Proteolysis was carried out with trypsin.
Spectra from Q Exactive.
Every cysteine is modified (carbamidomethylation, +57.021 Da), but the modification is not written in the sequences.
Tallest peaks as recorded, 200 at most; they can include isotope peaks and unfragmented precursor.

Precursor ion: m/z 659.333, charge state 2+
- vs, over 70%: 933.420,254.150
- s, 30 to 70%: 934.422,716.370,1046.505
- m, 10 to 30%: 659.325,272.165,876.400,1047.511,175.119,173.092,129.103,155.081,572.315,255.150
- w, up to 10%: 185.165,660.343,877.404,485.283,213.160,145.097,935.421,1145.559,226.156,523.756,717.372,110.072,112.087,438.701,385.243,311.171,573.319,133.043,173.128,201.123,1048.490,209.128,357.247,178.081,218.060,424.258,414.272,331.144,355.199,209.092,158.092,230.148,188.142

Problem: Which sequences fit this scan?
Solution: ATVLGCGSSGGVPR
Confidence in the match: confident, 99%

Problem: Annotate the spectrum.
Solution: 175.12 y1; 485.28 y5; 572.32 y6; 716.37 y8; 876.40 y9; 438.70 y9^2; 933.42 y10; 523.76 y11^2; 1145.56 y12; 173.09 b2; 272.17 b3; 385.24 b4; 1046.51 b12; 158.09 y1-NH3; 155.08 b2-H2O; 254.15 b3-H2O; 424.26 b5-H2O; 145.10 a2; 357.25 a4; 173.13 internal TV-CO; 185.17 internal VL-CO; 201.12 internal TV; 213.16 internal VL; 218.06 internal GC; 311.17 internal GGVP; 331.14 internal LGC; 112.09 immonium R-NH3; 133.04 immonium C(cam); 573.32 y6 isotope; 717.37 y8 isotope; 877.40 y9 isotope; 934.42 y10 isotope; 935.42 y10 2nd isotope; 1047.51 b12 isotope

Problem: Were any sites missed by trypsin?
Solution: Zero missed sites.

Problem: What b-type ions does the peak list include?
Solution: b2, b3, b4 and b12.

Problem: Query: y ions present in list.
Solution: y1, y5, y6, y8, y9, y10, y11 and y12.

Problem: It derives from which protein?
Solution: Beta-lactamase domain protein (Pden_2147, A1B3Z5), residues 4 to 17.